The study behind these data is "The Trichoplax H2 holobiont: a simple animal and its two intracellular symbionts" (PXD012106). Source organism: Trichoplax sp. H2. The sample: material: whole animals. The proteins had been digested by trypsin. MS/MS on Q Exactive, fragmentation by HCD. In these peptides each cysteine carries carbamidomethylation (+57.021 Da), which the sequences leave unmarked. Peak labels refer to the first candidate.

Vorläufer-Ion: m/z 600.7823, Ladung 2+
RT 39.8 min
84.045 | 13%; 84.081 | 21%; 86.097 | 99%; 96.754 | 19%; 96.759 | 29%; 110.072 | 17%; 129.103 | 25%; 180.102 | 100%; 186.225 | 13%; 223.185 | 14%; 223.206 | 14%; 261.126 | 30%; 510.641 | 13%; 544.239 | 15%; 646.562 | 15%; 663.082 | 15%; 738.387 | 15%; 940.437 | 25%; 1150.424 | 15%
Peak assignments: 738.387 -> y6, 940.437 -> y8, 544.239 -> y9++, 261.126 -> b2, 129.103 -> y1-H2O, 84.045 -> immonium E-H2O, 84.081 -> immonium K-NH3, 86.097 -> immonium L/I, 110.072 -> immonium H
Putative peptide: IM[Oxidation]SDEPEHVK
Confidence in the match: strong, 90%
Elemental formula: C50H81N13O19S
Theoretical neutral mass: 1199.5492 Da
Precursor error: +0.7 ppm
Bonds covered: 3 of 9
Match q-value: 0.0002
Protein match: Aminotransferase class I/classII large domain-containing protein (TRIADDRAFT_58555, B3S310)
Protein positions: 96-105
Neutral mass: 1199.550 Da
Order taken from the database: S3-D4, E5-K10